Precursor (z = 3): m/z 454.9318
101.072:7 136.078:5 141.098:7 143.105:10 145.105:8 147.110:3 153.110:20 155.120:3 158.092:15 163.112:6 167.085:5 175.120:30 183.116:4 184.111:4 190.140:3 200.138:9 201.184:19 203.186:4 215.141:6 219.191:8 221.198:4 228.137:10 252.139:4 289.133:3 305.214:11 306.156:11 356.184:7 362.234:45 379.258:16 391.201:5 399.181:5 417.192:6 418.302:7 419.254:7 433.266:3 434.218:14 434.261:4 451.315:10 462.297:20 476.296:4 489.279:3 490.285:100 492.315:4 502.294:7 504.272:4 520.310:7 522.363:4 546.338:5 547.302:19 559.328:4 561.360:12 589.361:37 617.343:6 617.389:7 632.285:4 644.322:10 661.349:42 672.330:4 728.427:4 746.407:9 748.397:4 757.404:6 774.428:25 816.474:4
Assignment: [iTRAQ8plex]-GQVLNIQMR
Certainty: 99%
Alternative assignments: n/a
Mods: an iTRAQ 8-plex tag on the N-terminus; Bond coverage: 8 of 8; Organism: Homo sapiens; Order taken from the database: none
Annotation:
101.072 7 imm Q
136.078 5 ?
141.098 7 ?
143.105 10 ?
145.105 8 ?
147.110 3 ?
153.110 20 ?
155.120 3 ?
158.092 15 y1-NH3
163.112 6 ?
167.085 5 ?
175.120 30 y1
183.116 4 ?
184.111 4 ?
190.140 3 ?
200.138 9 ?
201.184 19 ?
203.186 4 ?
215.141 6 ?
219.191 8 ?
221.198 4 ?
228.137 10 ?
252.139 4 ?
289.133 3 y2-NH3
305.214 11 whole tag
306.156 11 y2
356.184 7 ?
362.234 45 b1
379.258 16 ?
391.201 5 ?
399.181 5 ?
417.192 6 y3-NH3
418.302 7 ?
419.254 7 ?
433.266 3 ?
434.218 14 y3
434.261 4 ?
451.315 10 ?
462.297 20 a2
476.296 4 ?
489.279 3 ?
490.285 100 b2
492.315 4 ?
502.294 7 ?
504.272 4 ?
520.310 7 ?
522.363 4 ?
546.338 5 ?
547.302 19 y4
559.328 4 ?
561.360 12 a3
589.361 37 b3
617.343 6 ?
617.389 7 ?
632.285 4 ?
644.322 10 y5-NH3
661.349 42 y5
672.330 4 ?
728.427 4 ?
746.407 9 ?
748.397 4 ?
757.404 6 y6-NH3
774.428 25 y6
816.474 4 b5

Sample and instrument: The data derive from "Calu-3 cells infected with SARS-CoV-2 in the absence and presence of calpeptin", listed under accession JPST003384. The sample was obtained from Homo sapiens. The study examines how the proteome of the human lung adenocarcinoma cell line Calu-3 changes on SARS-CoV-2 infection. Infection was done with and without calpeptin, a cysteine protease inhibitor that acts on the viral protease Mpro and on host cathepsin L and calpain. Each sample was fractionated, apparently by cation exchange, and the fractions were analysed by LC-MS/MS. Experimental condition: strain: Calu-3; material: cells. The digest was prepared with trypsin. The mass spectrometer was TripleTOF 5600.